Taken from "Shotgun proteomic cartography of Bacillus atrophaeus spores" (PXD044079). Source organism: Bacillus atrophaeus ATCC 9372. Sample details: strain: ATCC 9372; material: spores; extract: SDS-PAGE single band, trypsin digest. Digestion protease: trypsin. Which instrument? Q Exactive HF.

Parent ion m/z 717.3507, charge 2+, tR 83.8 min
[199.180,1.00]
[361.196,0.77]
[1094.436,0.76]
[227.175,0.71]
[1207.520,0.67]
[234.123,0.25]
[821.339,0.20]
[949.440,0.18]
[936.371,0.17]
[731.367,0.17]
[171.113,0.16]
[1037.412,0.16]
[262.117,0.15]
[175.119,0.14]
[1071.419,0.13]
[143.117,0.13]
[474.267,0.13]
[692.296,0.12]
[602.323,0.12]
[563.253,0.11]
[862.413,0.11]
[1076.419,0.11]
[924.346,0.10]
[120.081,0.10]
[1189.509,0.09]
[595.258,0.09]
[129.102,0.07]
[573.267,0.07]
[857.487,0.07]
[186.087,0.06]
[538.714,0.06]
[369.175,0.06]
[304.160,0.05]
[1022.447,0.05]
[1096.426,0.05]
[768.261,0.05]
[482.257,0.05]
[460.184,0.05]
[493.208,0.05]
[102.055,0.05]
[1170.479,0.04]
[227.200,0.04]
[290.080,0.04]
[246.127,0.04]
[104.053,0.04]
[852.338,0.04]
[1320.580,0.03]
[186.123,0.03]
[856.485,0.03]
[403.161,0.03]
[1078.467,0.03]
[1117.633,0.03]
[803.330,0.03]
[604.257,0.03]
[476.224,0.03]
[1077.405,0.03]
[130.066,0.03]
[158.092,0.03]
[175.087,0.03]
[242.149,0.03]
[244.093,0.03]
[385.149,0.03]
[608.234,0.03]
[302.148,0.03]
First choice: IIIGTDEESDWR (0.99)
PTMs: none
Precursor mass error: +2.4 ppm
Backbone bonds with an ion: 10 of 11
Species: Bacillus atrophaeus
Assignments: 175.119 -> y1 | 361.196 -> y2 | 476.224 -> y3 | 563.253 -> y4 | 692.296 -> y5 | 821.339 -> y6 | 936.371 -> y7 | 1037.412 -> y8 | 1094.436 -> y9 | 1207.520 -> y10 | 604.257 -> y10 2+ | 227.175 -> b2 | 158.092 -> y1-NH3 | 803.330 -> y6-H2O | 1076.419 -> y9-H2O | 1077.405 -> y9-NH3 | 538.714 -> y9-H2O 2+ | 1189.509 -> y10-H2O | 595.258 -> y10-H2O 2+ | 199.180 -> a2 | 143.117 -> IG-CO internal | 171.113 -> IG internal | 102.055 -> immonium E
Further peaks fit a co-eluting peptide: NFVFGVC(cam)DC(cam)EGK (2+), giving 262.117 -> b2 | 493.208 -> y4 | 608.234 -> y5 | 768.261 -> y6 | 924.346 -> y8 | 1071.419 -> y9